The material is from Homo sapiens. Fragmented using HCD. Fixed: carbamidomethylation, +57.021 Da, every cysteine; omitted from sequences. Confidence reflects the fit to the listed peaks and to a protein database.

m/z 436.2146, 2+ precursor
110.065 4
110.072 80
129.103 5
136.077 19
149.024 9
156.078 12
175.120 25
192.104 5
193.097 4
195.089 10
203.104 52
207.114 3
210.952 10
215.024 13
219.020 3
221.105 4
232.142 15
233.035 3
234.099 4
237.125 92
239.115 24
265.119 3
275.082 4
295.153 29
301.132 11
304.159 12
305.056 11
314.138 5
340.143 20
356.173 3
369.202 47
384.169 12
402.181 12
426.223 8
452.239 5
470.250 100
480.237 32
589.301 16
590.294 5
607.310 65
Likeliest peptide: TYHTHGR (high, 98%)
Calculated mass: 870.4096 Da
From protein: Mucin-1 (MUC1, P15941)
Taxon: Homo sapiens
Fragment annotation: {"110.072": "immonium H", "136.077": "immonium Y", "175.120": "y1", "195.089": "int(HG)", "221.105": "int(HT-H2O)", "232.142": "y2", "237.125": "a2", "239.115": "int(HT)", "265.119": "b2", "295.153": "y5-H2O^2+", "301.132": "int(YH)", "304.159": "y5^2+", "369.202": "y3", "384.169": "b3-H2O", "402.181": "b3", "452.239": "y4-H2O", "470.250": "y4", "589.301": "y5-H2O", "607.310": "y5"}